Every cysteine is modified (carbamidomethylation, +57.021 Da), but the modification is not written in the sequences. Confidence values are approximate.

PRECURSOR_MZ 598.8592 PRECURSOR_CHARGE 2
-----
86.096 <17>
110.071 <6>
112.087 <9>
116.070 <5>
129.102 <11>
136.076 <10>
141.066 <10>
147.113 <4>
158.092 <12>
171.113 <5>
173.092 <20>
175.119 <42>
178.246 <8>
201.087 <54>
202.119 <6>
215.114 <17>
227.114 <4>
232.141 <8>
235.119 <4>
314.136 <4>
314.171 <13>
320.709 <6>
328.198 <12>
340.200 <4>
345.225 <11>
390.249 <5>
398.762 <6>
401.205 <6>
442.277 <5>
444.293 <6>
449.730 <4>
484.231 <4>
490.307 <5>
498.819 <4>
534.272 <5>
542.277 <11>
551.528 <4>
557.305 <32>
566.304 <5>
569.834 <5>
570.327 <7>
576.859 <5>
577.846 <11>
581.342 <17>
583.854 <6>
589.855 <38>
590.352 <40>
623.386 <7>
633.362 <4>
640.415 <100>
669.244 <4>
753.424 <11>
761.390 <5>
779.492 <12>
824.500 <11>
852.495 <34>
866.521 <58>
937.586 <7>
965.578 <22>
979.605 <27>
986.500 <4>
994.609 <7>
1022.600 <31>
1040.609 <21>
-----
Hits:
1. GE[Methyl]ISRPVVLGR, very likely
Modified residues: methylation on E2
Formula: C52H93N17O15
Precursor error: +0.1 ppm
Protein match: Urocanate hydratase (hutU, A0A2A6EE48)
Protein positions: 524-534
Measured neutral mass: 1195.704 Da
Residues whose order the peaks leave open: G1-E2, P6-V7
Matched peaks: 175.12: y1, 232.14: y2, 345.23: y3, 444.29: y4, 640.42: y6, 320.71: y6++, 398.76: y7++, 442.28: y8++, 498.82: y9++, 201.09: b2, 314.17: b3, 401.21: b4, 557.31: b5, 753.42: b7, 852.50: b8, 965.58: b9, 1022.60: b10, 158.09: y1-NH3, 215.11: y2-NH3, 328.20: y3-NH3, 623.39: y6-NH3, 779.49: y7-NH3, 390.25: y7-NH3++, 866.52: y8-NH3, 979.61: y9-NH3, 490.31: y9-NH3++, 173.09: a2, 824.50: a8, 937.59: a9, 994.61: a10, 589.86: parent-H2O++, 590.35: parent-NH3++, 171.11: internal LG, 86.10: Imm-L/I, 112.09: Imm-R-NH3

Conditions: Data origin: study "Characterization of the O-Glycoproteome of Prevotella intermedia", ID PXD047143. The sample was taken from Prevotella intermedia ATCC 25611 = DSM 20706. Recorded for this sample: strain: ATCC 25611. Cleaved with trypsin. Spectra from Orbitrap Fusion Lumos.